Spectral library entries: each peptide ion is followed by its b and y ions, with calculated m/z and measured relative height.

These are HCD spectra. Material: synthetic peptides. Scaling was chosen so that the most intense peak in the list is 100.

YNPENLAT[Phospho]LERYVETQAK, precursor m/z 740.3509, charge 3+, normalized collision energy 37
  147.113 | 76 = y1
  218.150 | 94 = y2
  278.114 | 100 = b2
  346.208 | 21 = y3
  447.256 | 59 = y4
  562.291 | 18 = y9²⁺
  576.299 | 37 = y5
  618.833 | 20 = y10²⁺
  675.367 | 14 = y6
  801.400 | 27 = y13²⁺
  838.430 | 13 = y7
  858.422 | 19 = y14²⁺
  971.469 | 18 = y16²⁺
  994.532 | 20 = y8
  1123.574 | 30 = y9
  1236.658 | 16 = y10

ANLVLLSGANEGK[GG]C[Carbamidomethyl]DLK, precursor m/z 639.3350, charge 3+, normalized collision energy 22
  147.113 | 3 = y1
  186.087 | 30 = b2
  260.197 | 5 = y2
  299.171 | 28 = b3
  398.240 | 13 = b4
  511.324 | 5 = b5
  535.254 | 2 = y4
  539.253 | 2 = y8²⁺
  603.283 | 12 = y10²⁺
  624.408 | 2 = b6
  646.799 | 32 = y11²⁺
  703.341 | 41 = y12²⁺
  759.883 | 100 = y13²⁺
  809.417 | 54 = y14²⁺
  834.414 | 7 = y6
  865.959 | 34 = y15²⁺
  963.456 | 2 = y7
  1077.499 | 3 = y8
  1205.558 | 2 = y10
  1292.590 | 5 = y11

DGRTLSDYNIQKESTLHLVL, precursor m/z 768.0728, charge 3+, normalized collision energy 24
  132.102 | 38 = y1
  231.170 | 19 = y2
  481.313 | 14 = y4
  511.731 | 33 = b9²⁺
  568.273 | 38 = b10²⁺
  696.349 | 10 = b12²⁺
  745.348 | 43 = b7
  760.871 | 29 = b13²⁺
  779.435 | 24 = y13²⁺
  854.910 | 24 = b15²⁺
  911.453 | 100 = b16²⁺
  979.982 | 81 = b17²⁺
  1022.454 | 67 = b9
  1036.524 | 29 = b18²⁺
  1039.615 | 29 = y9
  1135.538 | 33 = b10
  1167.673 | 19 = y10
  1263.596 | 43 = b11

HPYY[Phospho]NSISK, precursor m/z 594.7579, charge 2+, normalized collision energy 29
  147.113 | 10 = y1
  234.145 | 33 = y2
  235.119 | 36 = b2
  347.229 | 2 = y3
  434.261 | 3 = y4
  526.228 | 100 = y8²⁺
  548.304 | 2 = y5
  755.255 | 3 = b5
  791.333 | 10 = y6
  842.287 | 6 = b6
  954.397 | 28 = y7
  955.371 | 12 = b7
  1042.403 | 5 = b8
  1051.450 | 52 = y8

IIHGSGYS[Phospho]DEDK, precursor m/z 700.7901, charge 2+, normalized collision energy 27
  147.113 | 7 = y1
  227.175 | 8 = b2
  262.140 | 16 = y2
  364.234 | 48 = b3
  391.182 | 8 = y3
  421.256 | 7 = b4
  506.209 | 4 = y4
  508.288 | 4 = b5
  565.309 | 2 = b6
  587.706 | 100 = y10²⁺
  644.248 | 12 = y11²⁺
  673.208 | 2 = y5
  728.373 | 3 = b7
  893.292 | 4 = y7
  980.324 | 6 = y8
  1010.398 | 1 = b9
  1037.346 | 24 = y9
  1139.441 | 3 = b10
  1174.405 | 13 = y10
  1254.467 | 4 = b11

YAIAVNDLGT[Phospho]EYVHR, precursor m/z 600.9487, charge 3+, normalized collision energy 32
  175.119 | 42 = y1
  235.108 | 100 = b2
  312.178 | 38 = y2
  348.192 | 22 = b3
  411.246 | 24 = y3
  419.229 | 8 = b4
  527.740 | 10 = y8²⁺
  574.310 | 37 = y4
  642.274 | 24 = y10²⁺
  691.809 | 23 = y11²⁺
  703.352 | 26 = y5
  727.327 | 37 = y12²⁺
  783.869 | 13 = y13²⁺
  941.388 | 31 = y7
  1054.472 | 15 = y8
  1169.499 | 22 = y9
  1283.542 | 13 = y10

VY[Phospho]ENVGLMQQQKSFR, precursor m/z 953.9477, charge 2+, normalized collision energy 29
  175.119 | 10 = y1
  322.187 | 7 = y2
  343.105 | 34 = b2
  409.219 | 27 = y3
  472.148 | 25 = b3
  526.769 | 1 = y8²⁺
  537.314 | 16 = y4
  583.311 | 2 = y9²⁺
  586.191 | 53 = b4
  611.822 | 11 = y10²⁺
  661.356 | 10 = y11²⁺
  665.373 | 15 = y5
  685.259 | 27 = b5
  718.377 | 17 = y12²⁺
  742.281 | 8 = b6
  782.899 | 27 = y13²⁺
  793.432 | 19 = y6
  855.365 | 8 = b7
  904.414 | 16 = y14²⁺
  921.490 | 34 = y7
  986.405 | 4 = b8
  1052.531 | 47 = y8
  1114.464 | 2 = b9
  1165.615 | 16 = y9
  1222.636 | 100 = y10
  1242.522 | 2 = b10
  1321.704 | 15 = y11
  1370.581 | 1 = b11
  1435.747 | 9 = y12
  1564.790 | 5 = y13

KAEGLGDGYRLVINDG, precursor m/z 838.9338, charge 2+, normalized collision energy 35
  191.066 | 10 = y2
  200.139 | 30 = b2
  305.109 | 16 = y3
  329.182 | 29 = b3
  386.203 | 10 = b4
  418.193 | 5 = y4
  499.287 | 19 = b5
  517.262 | 2 = y5
  524.265 | 21 = b10²⁺
  556.309 | 6 = b6
  580.807 | 14 = b11²⁺
  630.346 | 29 = y6
  671.336 | 16 = b7
  686.883 | 13 = b13²⁺
  728.357 | 2 = b8
  743.904 | 8 = b14²⁺
  786.447 | 10 = y7
  801.418 | 16 = b15²⁺
  891.421 | 3 = b9
  949.510 | 6 = y8
  1006.532 | 100 = y9
  1047.522 | 6 = b10
  1121.559 | 17 = y10
  1160.606 | 6 = b11
  1178.580 | 71 = y11
  1259.674 | 6 = b12
  1291.664 | 14 = y12
  1348.686 | 37 = y13
  1372.758 | 3 = b13
  1477.728 | 13 = y14
  1548.765 | 6 = y15

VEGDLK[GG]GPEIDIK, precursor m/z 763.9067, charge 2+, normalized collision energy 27
  147.113 | 11 = y1
  229.118 | 16 = b2
  260.197 | 27 = y2
  286.140 | 5 = b3
  375.224 | 16 = y3
  401.167 | 13 = b4
  488.308 | 7 = y4
  507.285 | 5 = y8²⁺
  514.251 | 6 = b5
  563.827 | 10 = y9²⁺
  617.350 | 1 = y5
  621.340 | 4 = y10²⁺
  634.312 | 2 = b11²⁺
  649.851 | 26 = y11²⁺
  714.403 | 25 = y6
  756.389 | 33 = b6
  771.425 | 100 = y7
  813.410 | 7 = b7
  1013.563 | 34 = y8
  1039.505 | 8 = b9
  1126.647 | 11 = y9
  1152.589 | 8 = b10
  1241.674 | 4 = y10
  1267.616 | 12 = b11
  1298.695 | 17 = y11
  1380.701 | 5 = b12
  1427.738 | 1 = y12